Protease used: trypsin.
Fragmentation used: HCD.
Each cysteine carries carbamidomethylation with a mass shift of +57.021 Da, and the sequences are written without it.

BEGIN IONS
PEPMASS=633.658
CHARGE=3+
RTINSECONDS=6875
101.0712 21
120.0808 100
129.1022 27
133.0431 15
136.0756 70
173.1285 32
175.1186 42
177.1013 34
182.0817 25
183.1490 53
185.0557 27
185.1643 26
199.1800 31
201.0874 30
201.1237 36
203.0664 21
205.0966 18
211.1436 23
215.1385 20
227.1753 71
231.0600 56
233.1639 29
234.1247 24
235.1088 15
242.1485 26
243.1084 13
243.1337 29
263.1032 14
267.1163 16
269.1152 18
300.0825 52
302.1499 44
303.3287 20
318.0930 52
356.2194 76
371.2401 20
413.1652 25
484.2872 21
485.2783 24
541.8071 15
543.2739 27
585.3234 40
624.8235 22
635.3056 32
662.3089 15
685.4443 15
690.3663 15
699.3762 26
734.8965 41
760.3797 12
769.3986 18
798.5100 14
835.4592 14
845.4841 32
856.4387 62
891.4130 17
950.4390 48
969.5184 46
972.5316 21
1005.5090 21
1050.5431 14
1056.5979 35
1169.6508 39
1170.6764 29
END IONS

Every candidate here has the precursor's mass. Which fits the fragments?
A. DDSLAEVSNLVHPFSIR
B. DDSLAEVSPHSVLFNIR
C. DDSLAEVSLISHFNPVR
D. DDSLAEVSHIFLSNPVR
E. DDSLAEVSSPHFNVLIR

Option C.

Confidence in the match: 99%
Peak annotations:
immonium F: 120.0808
y1: 175.1186
a2: 203.0664
b2: 231.0600
b3-H2O: 300.0825
b3: 318.0930
y3: 371.2401
b4-H2O: 413.1652
y4: 485.2783
y9(2+): 541.8071
y10(2+): 585.3234
y12-H2O(2+): 690.3663
y12(2+): 699.3762
y13(2+): 734.8965
y6: 769.3986
y7: 856.4387
y8: 969.5184
y10: 1169.6508